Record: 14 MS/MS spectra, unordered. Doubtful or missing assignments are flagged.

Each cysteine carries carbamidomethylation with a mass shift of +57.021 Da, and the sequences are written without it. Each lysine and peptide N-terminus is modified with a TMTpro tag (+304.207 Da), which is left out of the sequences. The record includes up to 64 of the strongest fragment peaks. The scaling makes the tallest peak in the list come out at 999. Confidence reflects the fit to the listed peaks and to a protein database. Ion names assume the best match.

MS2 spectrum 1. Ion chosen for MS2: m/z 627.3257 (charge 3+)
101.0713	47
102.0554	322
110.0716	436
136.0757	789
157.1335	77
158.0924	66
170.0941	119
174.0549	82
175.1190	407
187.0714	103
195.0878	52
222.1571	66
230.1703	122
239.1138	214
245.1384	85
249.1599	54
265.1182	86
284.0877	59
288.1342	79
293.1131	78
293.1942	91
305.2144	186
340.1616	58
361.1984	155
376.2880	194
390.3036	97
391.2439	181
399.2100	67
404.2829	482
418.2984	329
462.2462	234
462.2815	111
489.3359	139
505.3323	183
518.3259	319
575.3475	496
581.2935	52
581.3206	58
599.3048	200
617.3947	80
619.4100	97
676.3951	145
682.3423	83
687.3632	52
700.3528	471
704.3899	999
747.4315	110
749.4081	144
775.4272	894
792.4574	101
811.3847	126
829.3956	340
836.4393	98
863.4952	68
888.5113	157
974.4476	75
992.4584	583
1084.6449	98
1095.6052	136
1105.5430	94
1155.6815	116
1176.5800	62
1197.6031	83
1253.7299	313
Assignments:
| m/z | ion |
|---|---|
| 102.0554 | imm. E |
| 110.0716 | imm. H |
| 136.0757 | imm. Y |
| 158.0924 | y1-NH3 |
| 175.1190 | y1 |
| 187.0714 | internal-GE |
| 239.1138 | internal-TH |
| 265.1182 | internal-YE-CO |
| 288.1342 | internal-TW |
| 293.1131 | internal-YE |
| 305.2144 | whole tag |
| 340.1616 | internal-THT |
| 361.1984 | y2 |
| 376.2880 | a1 |
| 404.2829 | b1 |
| 462.2462 | y3 |
| 518.3259 | b2 |
| 575.3475 | b3 |
| 581.2935 | y4-H2O |
| 599.3048 | y4 |
| 676.3951 | a4 |
| 682.3423 | y5-H2O |
| 687.3632 | b4-NH3 |
| 700.3528 | y5 |
| 704.3899 | b4 |
| 747.4315 | a5 |
| 775.4272 | b5 |
| 811.3847 | y6-H2O |
| 829.3956 | y6 |
| 888.5113 | b6 |
| 974.4476 | y7-H2O |
| 992.4584 | y7 |
| 1105.5430 | y8 |
| 1176.5800 | y9 |
Proposed sequence: VNGEAIYETHTWR, secure, 99%
Modifications: only the fixed ones; Formula: C78[13C]7H127N21[15N]2O25; Intensity explained: 73%; Protein's organism: Homo sapiens; Residues the ladder does not order: none

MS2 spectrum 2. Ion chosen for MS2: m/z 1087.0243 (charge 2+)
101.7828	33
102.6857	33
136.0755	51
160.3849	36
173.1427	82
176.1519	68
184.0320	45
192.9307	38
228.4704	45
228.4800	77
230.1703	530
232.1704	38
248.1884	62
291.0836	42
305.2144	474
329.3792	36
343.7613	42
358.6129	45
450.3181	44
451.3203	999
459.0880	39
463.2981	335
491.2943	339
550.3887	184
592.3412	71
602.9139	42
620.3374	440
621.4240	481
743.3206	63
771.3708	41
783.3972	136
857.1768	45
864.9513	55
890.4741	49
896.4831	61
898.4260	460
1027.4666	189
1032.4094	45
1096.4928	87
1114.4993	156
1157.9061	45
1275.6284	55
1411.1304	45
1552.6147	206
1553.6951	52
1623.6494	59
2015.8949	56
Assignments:
| m/z | ion |
|---|---|
| 136.0755 | imm. Y |
| 305.2144 | whole tag |
| 451.3203 | y1 |
| 463.2981 | a1 |
| 491.2943 | b1 |
| 550.3887 | y2 |
| 592.3412 | a2 |
| 620.3374 | b2 |
| 621.4240 | y3 |
| 783.3972 | b3 |
| 896.4831 | y5 |
| 898.4260 | b4 |
| 1027.4666 | b5 |
| 1096.4928 | b6-H2O |
| 1114.4993 | b6 |
| 1275.6284 | y8 |
| 1552.6147 | b9 |
| 1553.6951 | y10 |
| 1623.6494 | b10 |
Proposed sequence: WEYDESYCDAVK, secure, 99%
Modifications: only the fixed ones; Formula: C85[13C]14H143N17[15N]4O31S; Intensity explained: 73%; Protein's organism: Homo sapiens; Residues the ladder does not order: C8-D9

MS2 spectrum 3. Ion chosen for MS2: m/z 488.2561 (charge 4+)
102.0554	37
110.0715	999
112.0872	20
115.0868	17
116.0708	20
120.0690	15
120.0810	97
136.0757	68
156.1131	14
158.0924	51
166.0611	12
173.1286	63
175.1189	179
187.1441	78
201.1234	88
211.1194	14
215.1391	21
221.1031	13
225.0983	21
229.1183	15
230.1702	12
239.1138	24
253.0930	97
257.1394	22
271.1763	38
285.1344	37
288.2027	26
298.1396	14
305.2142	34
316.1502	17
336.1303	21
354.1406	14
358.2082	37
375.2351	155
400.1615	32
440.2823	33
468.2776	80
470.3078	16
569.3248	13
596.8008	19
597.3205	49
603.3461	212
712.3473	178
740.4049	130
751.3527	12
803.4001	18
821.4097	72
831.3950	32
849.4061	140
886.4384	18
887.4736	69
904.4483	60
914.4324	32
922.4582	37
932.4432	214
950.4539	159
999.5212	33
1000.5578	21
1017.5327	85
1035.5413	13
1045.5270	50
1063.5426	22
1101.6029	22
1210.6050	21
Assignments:
| m/z | ion |
|---|---|
| 102.0554 | imm. E |
| 110.0715 | imm. H |
| 112.0872 | imm. R-NH3 |
| 120.0810 | imm. F |
| 136.0757 | imm. Y |
| 158.0924 | y1-NH3 |
| 173.1286 | internal-IS-CO |
| 175.1189 | y1 |
| 187.1441 | internal-TI-CO |
| 201.1234 | internal-IS |
| 211.1194 | internal-HT-CO |
| 215.1391 | internal-TI |
| 221.1031 | internal-HT-H2O |
| 225.0983 | internal-DH-CO |
| 229.1183 | internal-DI |
| 239.1138 | internal-HT |
| 253.0930 | internal-DH |
| 257.1394 | internal-FH-CO |
| 271.1763 | y2-NH3 |
| 285.1344 | internal-FH |
| 288.2027 | y2 |
| 298.1396 | internal-DIS-H2O |
| 305.2142 | whole tag |
| 316.1502 | internal-DIS |
| 336.1303 | internal-DHT-H2O |
| 354.1406 | internal-DHT |
| 358.2082 | y3-NH3 |
| 375.2351 | y3 |
| 400.1615 | internal-FHD |
| 440.2823 | a1 |
| 468.2776 | b1 |
| 470.3078 | y4-H2O |
| 569.3248 | a2 |
| 596.8008 | b7-H2O++ |
| 597.3205 | b2 |
| 603.3461 | y5 |
| 712.3473 | b3 |
| 740.4049 | y6 |
| 821.4097 | a4 |
| 831.3950 | b4-H2O |
| 849.4061 | b4 |
| 887.4736 | y7 |
| 922.4582 | a5 |
| 932.4432 | b5-H2O |
| 950.4539 | b5 |
| 1000.5578 | y8 |
| 1035.5413 | a6 |
| 1045.5270 | b6-H2O |
| 1063.5426 | b6 |
| 1101.6029 | y9 |
| 1210.6050 | b7 |
Proposed sequence: YEDHTIFHDISLR, secure, 99%
Modifications: only the fixed ones; Formula: C82[13C]7H133N21[15N]2O26; Intensity explained: 92%; Protein's organism: Homo sapiens; Residues the ladder does not order: D9-I10

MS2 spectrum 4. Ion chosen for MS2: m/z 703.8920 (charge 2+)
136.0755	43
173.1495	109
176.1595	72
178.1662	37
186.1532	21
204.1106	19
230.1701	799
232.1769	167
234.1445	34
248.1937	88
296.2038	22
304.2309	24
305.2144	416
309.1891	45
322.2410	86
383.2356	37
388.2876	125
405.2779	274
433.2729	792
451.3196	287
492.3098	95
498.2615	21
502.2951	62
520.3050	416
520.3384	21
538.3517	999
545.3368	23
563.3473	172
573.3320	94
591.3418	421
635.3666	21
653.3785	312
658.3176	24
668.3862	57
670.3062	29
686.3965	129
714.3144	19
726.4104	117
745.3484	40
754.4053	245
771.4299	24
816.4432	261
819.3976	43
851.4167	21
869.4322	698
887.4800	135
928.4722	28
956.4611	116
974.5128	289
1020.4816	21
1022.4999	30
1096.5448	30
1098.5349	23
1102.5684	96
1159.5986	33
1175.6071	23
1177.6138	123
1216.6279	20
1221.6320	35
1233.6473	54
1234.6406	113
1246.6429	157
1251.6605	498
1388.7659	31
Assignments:
| m/z | ion |
|---|---|
| 136.0755 | imm. Y |
| 305.2144 | whole tag |
| 405.2779 | a1 |
| 433.2729 | b1 |
| 451.3196 | y1 |
| 492.3098 | a2 |
| 502.2951 | b2-H2O |
| 520.3050 | b2 |
| 520.3384 | y2-H2O |
| 538.3517 | y2 |
| 563.3473 | a3 |
| 573.3320 | b3-H2O |
| 591.3418 | b3 |
| 635.3666 | y3-H2O |
| 653.3785 | y3 |
| 726.4104 | a4 |
| 754.4053 | b4 |
| 816.4432 | y4 |
| 851.4167 | b5-H2O |
| 869.4322 | b5 |
| 887.4800 | y5 |
| 928.4722 | a6 |
| 956.4611 | b6 |
| 974.5128 | y6 |
Proposed sequence: QSAYDSK, secure, 99%
Modifications: only the fixed ones; Formula: C49[13C]14H101N11[15N]4O20; Intensity explained: 65%; Residues the ladder does not order: none

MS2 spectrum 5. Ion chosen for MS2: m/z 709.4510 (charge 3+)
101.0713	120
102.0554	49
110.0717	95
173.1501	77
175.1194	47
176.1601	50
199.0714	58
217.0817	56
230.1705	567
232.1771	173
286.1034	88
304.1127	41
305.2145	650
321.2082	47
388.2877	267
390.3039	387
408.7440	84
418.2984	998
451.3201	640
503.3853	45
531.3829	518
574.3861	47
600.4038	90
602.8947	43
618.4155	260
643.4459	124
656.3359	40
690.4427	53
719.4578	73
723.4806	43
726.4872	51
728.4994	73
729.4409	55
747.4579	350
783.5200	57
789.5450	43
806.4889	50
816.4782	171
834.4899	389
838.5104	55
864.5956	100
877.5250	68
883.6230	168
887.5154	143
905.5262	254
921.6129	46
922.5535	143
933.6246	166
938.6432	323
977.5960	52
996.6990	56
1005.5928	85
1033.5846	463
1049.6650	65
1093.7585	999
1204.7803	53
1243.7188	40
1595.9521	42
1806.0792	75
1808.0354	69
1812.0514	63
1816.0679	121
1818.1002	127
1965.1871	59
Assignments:
| m/z | ion |
|---|---|
| 101.0713 | imm. Q |
| 102.0554 | imm. E |
| 199.0714 | internal-SE-H2O |
| 217.0817 | internal-SE |
| 286.1034 | internal-SES-H2O |
| 304.1127 | internal-SES |
| 305.2145 | whole tag |
| 390.3039 | a1 |
| 418.2984 | b1 |
| 451.3201 | y1 |
| 503.3853 | a2 |
| 531.3829 | b2 |
| 600.4038 | b3-H2O |
| 602.8947 | y5-NH3++ |
| 618.4155 | b3 |
| 643.4459 | internal-PLK |
| 690.4427 | y7++ |
| 719.4578 | a4 |
| 729.4409 | b4-H2O |
| 747.4579 | b4 |
| 806.4889 | a5 |
| 816.4782 | b5-H2O |
| 834.4899 | b5 |
| 838.5104 | b10++ |
| 877.5250 | a6 |
| 883.6230 | y2 |
| 887.5154 | b6-H2O |
| 905.5262 | b6 |
| 996.6990 | y3 |
| 1005.5928 | a7 |
| 1033.5846 | b7 |
| 1093.7585 | y4 |
| 1204.7803 | y5-NH3 |
| 1243.7188 | b9 |
| 1595.9521 | y9 |
Proposed sequence: LLSESAQPLKK, secure, 99%
Modifications: only the fixed ones; Formula: C78[13C]21H171N17[15N]6O26; Intensity explained: 71%; Protein's organism: Homo sapiens; Residues the ladder does not order: none

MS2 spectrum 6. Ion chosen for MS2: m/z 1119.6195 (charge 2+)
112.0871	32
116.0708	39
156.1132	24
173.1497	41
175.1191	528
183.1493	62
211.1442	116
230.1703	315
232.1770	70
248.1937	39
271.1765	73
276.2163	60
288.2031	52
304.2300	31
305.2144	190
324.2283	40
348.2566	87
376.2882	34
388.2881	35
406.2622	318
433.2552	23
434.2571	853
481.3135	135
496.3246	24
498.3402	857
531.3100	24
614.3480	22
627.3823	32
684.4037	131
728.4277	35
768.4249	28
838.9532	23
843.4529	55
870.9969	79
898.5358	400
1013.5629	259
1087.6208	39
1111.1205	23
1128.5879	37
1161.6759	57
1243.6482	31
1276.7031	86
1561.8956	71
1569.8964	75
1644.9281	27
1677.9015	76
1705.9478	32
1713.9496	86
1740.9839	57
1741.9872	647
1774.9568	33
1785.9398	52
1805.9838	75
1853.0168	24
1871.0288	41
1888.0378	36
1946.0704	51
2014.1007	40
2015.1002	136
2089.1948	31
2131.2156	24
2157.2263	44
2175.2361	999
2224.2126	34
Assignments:
| m/z | ion |
|---|---|
| 112.0871 | imm. R-NH3 |
| 175.1191 | y1 |
| 183.1493 | internal-PL-CO |
| 211.1442 | internal-PL |
| 271.1765 | y2-NH3 |
| 288.2031 | y2 |
| 305.2144 | whole tag |
| 324.2283 | internal-PLI |
| 406.2622 | a1 |
| 434.2571 | b1 |
| 481.3135 | y4-NH3 |
| 498.3402 | y4 |
| 531.3100 | b2 |
| 614.3480 | b3-CH4SO |
| 627.3823 | y5 |
| 684.4037 | y6 |
| 768.4249 | y7-NH3 |
| 898.5358 | y8 |
| 1013.5629 | y9 |
| 1087.6208 | prec-CH4SO++ |
| 1128.5879 | y10 |
| 1161.6759 | b5-CH4SO |
| 1276.7031 | b6-CH4SO |
| 1740.9839 | y13-CH4SO |
Proposed sequence: EPM[Oxidation]KDDITGEPLIR, secure, 99%
Modifications: oxidation on M3; Formula: C85[13C]14H166N20[15N]4O31S; Intensity explained: 54%; Protein's organism: Homo sapiens; Residues the ladder does not order: M3-K4, I7-T8, P11-L12

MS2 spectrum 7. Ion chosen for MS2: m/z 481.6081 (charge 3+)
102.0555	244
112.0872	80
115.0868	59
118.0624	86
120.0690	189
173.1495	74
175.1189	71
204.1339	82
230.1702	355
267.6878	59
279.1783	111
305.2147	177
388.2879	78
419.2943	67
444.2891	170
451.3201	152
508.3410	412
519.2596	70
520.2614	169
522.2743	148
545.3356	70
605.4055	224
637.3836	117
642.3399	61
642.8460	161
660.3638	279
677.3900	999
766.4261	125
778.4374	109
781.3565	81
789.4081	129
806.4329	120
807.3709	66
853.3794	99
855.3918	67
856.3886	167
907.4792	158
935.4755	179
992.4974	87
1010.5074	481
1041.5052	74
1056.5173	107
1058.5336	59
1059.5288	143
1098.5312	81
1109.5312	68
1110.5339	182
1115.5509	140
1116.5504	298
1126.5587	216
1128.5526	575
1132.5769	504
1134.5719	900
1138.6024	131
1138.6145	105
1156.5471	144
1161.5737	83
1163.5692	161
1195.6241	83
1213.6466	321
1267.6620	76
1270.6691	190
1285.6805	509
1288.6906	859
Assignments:
| m/z | ion |
|---|---|
| 102.0555 | imm. E |
| 112.0872 | imm. R-NH3 |
| 305.2147 | whole tag |
| 451.3201 | y1 |
| 508.3410 | y2 |
| 545.3356 | b2-NH3 |
| 637.3836 | y3 |
| 660.3638 | b3-NH3 |
| 677.3900 | b3 |
| 766.4261 | y4 |
| 778.4374 | a4 |
| 789.4081 | b4-NH3 |
| 806.4329 | b4 |
| 907.4792 | a5 |
| 935.4755 | b5 |
| 992.4974 | b6 |
Proposed sequence: RTDEEGK, secure, 98%
Modifications: only the fixed ones; Formula: C48[13C]14H105N13[15N]4O21; Intensity explained: 27%; Protein's organism: Homo sapiens; Residues the ladder does not order: R1-D3

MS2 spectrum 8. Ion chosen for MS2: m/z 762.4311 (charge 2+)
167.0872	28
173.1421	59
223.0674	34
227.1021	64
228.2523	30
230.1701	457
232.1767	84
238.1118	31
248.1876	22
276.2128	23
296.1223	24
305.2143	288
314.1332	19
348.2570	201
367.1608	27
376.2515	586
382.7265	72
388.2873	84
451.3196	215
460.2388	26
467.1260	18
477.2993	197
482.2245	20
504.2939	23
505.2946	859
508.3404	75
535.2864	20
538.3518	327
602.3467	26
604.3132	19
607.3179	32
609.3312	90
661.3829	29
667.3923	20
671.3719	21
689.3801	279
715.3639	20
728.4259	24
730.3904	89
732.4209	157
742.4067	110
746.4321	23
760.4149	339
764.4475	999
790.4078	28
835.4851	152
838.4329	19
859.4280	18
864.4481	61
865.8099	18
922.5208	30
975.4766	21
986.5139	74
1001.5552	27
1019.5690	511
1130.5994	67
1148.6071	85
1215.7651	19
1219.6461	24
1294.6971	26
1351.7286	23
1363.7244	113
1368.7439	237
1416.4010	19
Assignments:
| m/z | ion |
|---|---|
| 227.1021 | internal-EP |
| 296.1223 | internal-EPS-H2O |
| 305.2143 | whole tag |
| 314.1332 | internal-EPS |
| 348.2570 | a1 |
| 376.2515 | b1 |
| 382.7265 | y4++ |
| 451.3196 | y1 |
| 477.2993 | a2 |
| 482.2245 | internal-PSAPE |
| 505.2946 | b2 |
| 538.3518 | y2 |
| 602.3467 | b3 |
| 661.3829 | a4 |
| 667.3923 | y3 |
| 671.3719 | b4-H2O |
| 689.3801 | b4 |
| 732.4209 | a5 |
| 742.4067 | b5-H2O |
| 746.4321 | y4-H2O |
| 760.4149 | b5 |
| 764.4475 | y4 |
| 835.4851 | y5 |
| 922.5208 | y6 |
| 986.5139 | b7 |
| 1001.5552 | y7-H2O |
| 1019.5690 | y7 |
| 1130.5994 | y8-H2O |
| 1148.6071 | y8 |
Proposed sequence: AEPSAPESK, secure, 99%
Modifications: only the fixed ones; Formula: C54[13C]14H112N12[15N]4O22; Intensity explained: 75%; Protein's organism: Homo sapiens; Residues the ladder does not order: none

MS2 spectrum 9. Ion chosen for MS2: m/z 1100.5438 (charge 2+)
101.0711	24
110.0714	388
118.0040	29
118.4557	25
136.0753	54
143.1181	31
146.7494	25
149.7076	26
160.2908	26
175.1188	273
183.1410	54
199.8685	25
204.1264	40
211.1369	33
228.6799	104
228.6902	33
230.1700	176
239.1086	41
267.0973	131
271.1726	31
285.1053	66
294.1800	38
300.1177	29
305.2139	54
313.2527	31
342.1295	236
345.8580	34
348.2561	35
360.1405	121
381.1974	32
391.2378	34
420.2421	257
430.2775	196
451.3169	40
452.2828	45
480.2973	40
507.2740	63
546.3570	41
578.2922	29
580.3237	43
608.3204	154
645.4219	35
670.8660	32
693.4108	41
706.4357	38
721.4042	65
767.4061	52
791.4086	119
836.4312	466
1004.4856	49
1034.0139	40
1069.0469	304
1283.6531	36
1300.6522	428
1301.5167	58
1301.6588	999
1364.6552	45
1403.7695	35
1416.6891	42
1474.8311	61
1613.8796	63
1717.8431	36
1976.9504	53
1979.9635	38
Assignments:
| m/z | ion |
|---|---|
| 175.1188 | y1 |
| 300.1177 | internal-DPS |
| 305.2139 | whole tag |
| 420.2421 | b1 |
| 430.2775 | y4 |
| 507.2740 | b2 |
| 580.3237 | a3 |
| 608.3204 | b3 |
| 693.4108 | a4 |
| 721.4042 | b4 |
| 791.4086 | y7 |
| 836.4312 | b5 |
| 1300.6522 | y12-CH4SO |
| 1364.6552 | y12 |
Proposed sequence: DSTLDPSLM[Oxidation]EMTEAALR, secure, 98%
Modifications: oxidation on M9; Formula: C85[13C]7H155N21[15N]2O34S2; Intensity explained: 35%; Protein's organism: Homo sapiens; Residues the ladder does not order: P6-E10, M11-E13, A14-L16

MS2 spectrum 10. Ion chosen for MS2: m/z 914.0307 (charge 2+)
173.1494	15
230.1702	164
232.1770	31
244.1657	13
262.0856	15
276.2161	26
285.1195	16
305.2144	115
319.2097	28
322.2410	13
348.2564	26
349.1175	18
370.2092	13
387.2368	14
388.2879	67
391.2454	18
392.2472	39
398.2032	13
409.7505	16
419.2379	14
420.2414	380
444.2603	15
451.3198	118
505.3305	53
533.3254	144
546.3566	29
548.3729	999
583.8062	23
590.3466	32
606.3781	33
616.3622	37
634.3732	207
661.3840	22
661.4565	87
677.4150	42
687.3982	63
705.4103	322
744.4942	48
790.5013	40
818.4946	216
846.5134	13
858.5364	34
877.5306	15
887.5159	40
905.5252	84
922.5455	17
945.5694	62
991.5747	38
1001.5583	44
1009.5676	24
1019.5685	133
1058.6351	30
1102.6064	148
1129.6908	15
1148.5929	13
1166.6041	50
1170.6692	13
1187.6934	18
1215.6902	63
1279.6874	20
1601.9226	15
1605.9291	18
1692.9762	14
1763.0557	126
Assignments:
| m/z | ion |
|---|---|
| 262.0856 | internal-NM[Oxidation] |
| 305.2144 | whole tag |
| 349.1175 | internal-SNM[Oxidation] |
| 392.2472 | a1 |
| 420.2414 | b1 |
| 451.3198 | y1 |
| 505.3305 | a2 |
| 533.3254 | b2 |
| 548.3729 | y2 |
| 606.3781 | a3 |
| 616.3622 | b3-H2O |
| 634.3732 | b3 |
| 661.4565 | y3 |
| 677.4150 | a4 |
| 687.3982 | b4-H2O |
| 705.4103 | b4 |
| 744.4942 | y4-CH4SO |
| 790.5013 | a5 |
| 818.4946 | b5 |
| 858.5364 | y5-CH4SO |
| 877.5306 | a6 |
| 887.5159 | b6-H2O |
| 905.5252 | b6 |
| 945.5694 | y6-CH4SO |
| 991.5747 | a7 |
| 1001.5583 | b7-H2O |
| 1009.5676 | y6 |
| 1019.5685 | b7 |
| 1102.6064 | b8-CH4SO |
| 1129.6908 | y8-CH4SO |
| 1148.5929 | b8-H2O |
| 1166.6041 | b8 |
| 1215.6902 | b9-CH4SO |
| 1279.6874 | b9 |
Proposed sequence: DLTALSNM[Oxidation]LPK, secure, 99%
Modifications: oxidation on M8; Formula: C68[13C]14H141N15[15N]4O24S; Intensity explained: 81%; Protein's organism: Homo sapiens; Residues the ladder does not order: none

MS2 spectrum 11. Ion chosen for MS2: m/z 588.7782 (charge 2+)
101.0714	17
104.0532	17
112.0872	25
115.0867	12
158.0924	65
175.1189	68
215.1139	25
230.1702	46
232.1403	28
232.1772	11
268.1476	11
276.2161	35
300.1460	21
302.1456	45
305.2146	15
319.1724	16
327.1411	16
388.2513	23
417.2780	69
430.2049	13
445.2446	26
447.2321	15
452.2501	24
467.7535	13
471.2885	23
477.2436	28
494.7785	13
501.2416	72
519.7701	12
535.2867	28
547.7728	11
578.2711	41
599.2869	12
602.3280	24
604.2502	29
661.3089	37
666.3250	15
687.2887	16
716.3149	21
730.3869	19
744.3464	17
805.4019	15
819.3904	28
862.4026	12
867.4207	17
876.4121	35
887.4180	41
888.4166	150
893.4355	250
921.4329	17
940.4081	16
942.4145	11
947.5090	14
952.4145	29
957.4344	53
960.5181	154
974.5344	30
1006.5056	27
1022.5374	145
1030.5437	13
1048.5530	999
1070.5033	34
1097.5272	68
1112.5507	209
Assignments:
| m/z | ion |
|---|---|
| 101.0714 | imm. Q |
| 104.0532 | imm. M |
| 112.0872 | imm. R-NH3 |
| 158.0924 | y1-NH3 |
| 175.1189 | y1 |
| 215.1139 | y2-NH3 |
| 232.1403 | y2 |
| 302.1456 | y3-NH3 |
| 305.2146 | whole tag |
| 319.1724 | y3 |
| 430.2049 | y4-NH3 |
| 447.2321 | y4 |
| 452.2501 | b1 |
| 535.2867 | b2-CH4SO |
| 578.2711 | y5 |
| 599.2869 | b2 |
| 661.3089 | y6-CH4SO |
| 666.3250 | b3-CH4SO |
Proposed sequence: M[Oxidation]M[Oxidation]MQSGR, probable, 90%
Modifications: oxidation on M1 and oxidation on M2; Formula: C39[13C]7H82N12[15N]2O15S3; Intensity explained: 15%; Residues the ladder does not order: none

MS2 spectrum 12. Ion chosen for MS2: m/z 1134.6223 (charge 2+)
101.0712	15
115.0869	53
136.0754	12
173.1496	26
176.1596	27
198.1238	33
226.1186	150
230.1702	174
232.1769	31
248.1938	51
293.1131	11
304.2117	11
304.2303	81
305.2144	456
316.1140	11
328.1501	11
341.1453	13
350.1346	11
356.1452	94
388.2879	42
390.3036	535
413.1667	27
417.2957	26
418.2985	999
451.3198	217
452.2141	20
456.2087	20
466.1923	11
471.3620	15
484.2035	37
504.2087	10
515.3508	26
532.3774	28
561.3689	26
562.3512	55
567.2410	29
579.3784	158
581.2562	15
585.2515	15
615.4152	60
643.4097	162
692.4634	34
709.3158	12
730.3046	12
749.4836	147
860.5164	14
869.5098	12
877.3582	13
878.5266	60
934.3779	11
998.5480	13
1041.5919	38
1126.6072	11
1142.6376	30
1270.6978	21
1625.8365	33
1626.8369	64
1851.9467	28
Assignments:
| m/z | ion |
|---|---|
| 101.0712 | imm. Q |
| 136.0754 | imm. Y |
| 198.1238 | internal-PQ-CO |
| 226.1186 | internal-PQ |
| 293.1131 | internal-YE |
| 305.2144 | whole tag |
| 316.1140 | internal-EEG |
| 350.1346 | internal-YEG |
| 356.1452 | internal-PEE |
| 390.3036 | a1 |
| 413.1667 | internal-PEEG |
| 418.2985 | b1 |
| 451.3198 | y1 |
| 452.2141 | internal-PQPE |
| 484.2035 | internal-QPEE |
| 515.3508 | b2 |
| 561.3689 | y2-H2O |
| 562.3512 | y2-NH3 |
| 579.3784 | y2 |
| 581.2562 | internal-PQPEE |
| 585.2515 | internal-PEEGAT |
| 615.4152 | a3 |
| 643.4097 | b3 |
| 692.4634 | y3 |
| 749.4836 | y4 |
| 860.5164 | y5-H2O |
| 869.5098 | b5 |
| 878.5266 | y5 |
| 998.5480 | b6 |
| 1041.5919 | y6 |
| 1126.6072 | b8 |
| 1142.6376 | y7 |
| 1270.6978 | y9 |
| 1625.8365 | y12 |
| 1626.8369 | y12 isotope |
Proposed sequence: LPQPEEGATYEGIQK, favoured, 70% / IPQPEEGATYEGIQK, outside chance, 30%
Mass alone cannot separate the I and L versions.

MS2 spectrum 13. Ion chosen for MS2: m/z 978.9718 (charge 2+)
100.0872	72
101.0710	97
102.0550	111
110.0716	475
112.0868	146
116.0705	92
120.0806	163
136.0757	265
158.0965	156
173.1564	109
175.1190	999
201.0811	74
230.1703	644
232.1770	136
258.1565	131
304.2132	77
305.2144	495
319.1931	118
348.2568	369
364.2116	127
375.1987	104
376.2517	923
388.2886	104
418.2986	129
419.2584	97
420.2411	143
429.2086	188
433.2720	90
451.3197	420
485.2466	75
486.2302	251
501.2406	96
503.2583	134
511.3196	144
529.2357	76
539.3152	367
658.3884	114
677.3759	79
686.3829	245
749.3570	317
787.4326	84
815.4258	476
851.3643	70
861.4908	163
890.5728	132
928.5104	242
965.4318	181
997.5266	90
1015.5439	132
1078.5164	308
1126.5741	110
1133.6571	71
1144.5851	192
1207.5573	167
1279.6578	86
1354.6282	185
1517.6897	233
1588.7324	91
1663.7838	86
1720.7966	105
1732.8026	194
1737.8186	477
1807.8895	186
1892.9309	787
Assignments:
| m/z | ion |
|---|---|
| 101.0710 | imm. Q |
| 102.0550 | imm. E |
| 112.0868 | imm. R-NH3 |
| 120.0806 | imm. F |
| 136.0757 | imm. Y |
| 175.1190 | y1 |
| 305.2144 | whole tag |
| 348.2568 | a1 |
| 375.1987 | y3 |
| 376.2517 | b1 |
| 485.2466 | y4-H2O |
| 486.2302 | y4-NH3 |
| 503.2583 | y4 |
| 511.3196 | a2 |
| 539.3152 | b2 |
| 658.3884 | a3 |
| 686.3829 | b3 |
| 749.3570 | y6-CH4SO |
| 787.4326 | a4 |
| 815.4258 | b4 |
| 928.5104 | b5 |
| 965.4318 | y8-CH4SO |
| 997.5266 | b6-H2O |
| 1015.5439 | b6 |
| 1078.5164 | y9-CH4SO |
| 1126.5741 | b7-H2O |
| 1144.5851 | b7 |
| 1207.5573 | y10-CH4SO |
| 1354.6282 | y11-CH4SO |
| 1517.6897 | y12-CH4SO |
Proposed sequence: AYFELSEYM[Oxidation]QAER, secure, 99%
Modifications: oxidation on M9; Formula: C81[13C]7H130N18[15N]2O28S; Intensity explained: 56%; Protein's organism: Homo sapiens; Residues the ladder does not order: Y8-M9, A11-E12

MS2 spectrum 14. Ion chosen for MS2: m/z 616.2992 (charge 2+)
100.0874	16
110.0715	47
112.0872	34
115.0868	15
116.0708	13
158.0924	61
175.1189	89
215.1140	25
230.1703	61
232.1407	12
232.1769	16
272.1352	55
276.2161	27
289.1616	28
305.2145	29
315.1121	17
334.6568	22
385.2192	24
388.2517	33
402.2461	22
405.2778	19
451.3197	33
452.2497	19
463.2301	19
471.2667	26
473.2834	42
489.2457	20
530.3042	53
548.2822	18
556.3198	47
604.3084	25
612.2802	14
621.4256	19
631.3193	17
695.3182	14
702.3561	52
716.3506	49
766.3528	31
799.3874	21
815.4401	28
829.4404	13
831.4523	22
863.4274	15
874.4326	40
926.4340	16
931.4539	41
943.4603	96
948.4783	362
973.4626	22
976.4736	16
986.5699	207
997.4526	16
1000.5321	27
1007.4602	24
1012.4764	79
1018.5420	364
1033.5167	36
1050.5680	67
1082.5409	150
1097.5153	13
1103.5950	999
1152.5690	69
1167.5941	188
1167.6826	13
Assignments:
| m/z | ion |
|---|---|
| 112.0872 | imm. R-NH3 |
| 158.0924 | y1-NH3 |
| 175.1189 | y1 |
| 215.1140 | y2-NH3 |
| 232.1407 | y2 |
| 272.1352 | y3-NH3 |
| 289.1616 | y3 |
| 305.2145 | whole tag |
| 385.2192 | y4-NH3 |
| 402.2461 | y4 |
| 452.2497 | b1 |
| 473.2834 | y5 |
| 548.2822 | b2-CH4SO |
| 556.3198 | y6-CH4SO |
| 612.2802 | b2 |
| 695.3182 | b3-CH4SO |
| 716.3506 | y7-CH4SO |
| 766.3528 | b4-CH4SO |
Proposed sequence: M[Oxidation]CM[Oxidation]ALGGR, probable, 90%
Modifications: oxidation on M1 and oxidation on M3; Formula: C42[13C]7H87N13[15N]2O15S3; Intensity explained: 15%; Protein's organism: Homo sapiens; Residues the ladder does not order: none

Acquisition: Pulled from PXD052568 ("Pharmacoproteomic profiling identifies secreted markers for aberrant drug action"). The sample was taken from Homo sapiens. The study profiled the effects of 46 drugs and 8 tool compounds with different levels of liver-injury concern on the secretome of HepaRG hepatocyte-like cells, using TMT-based proteomics. Intracellular thermal proteome profiling was used to link dysregulated mechanisms to extracellular markers. Enzyme: trypsin.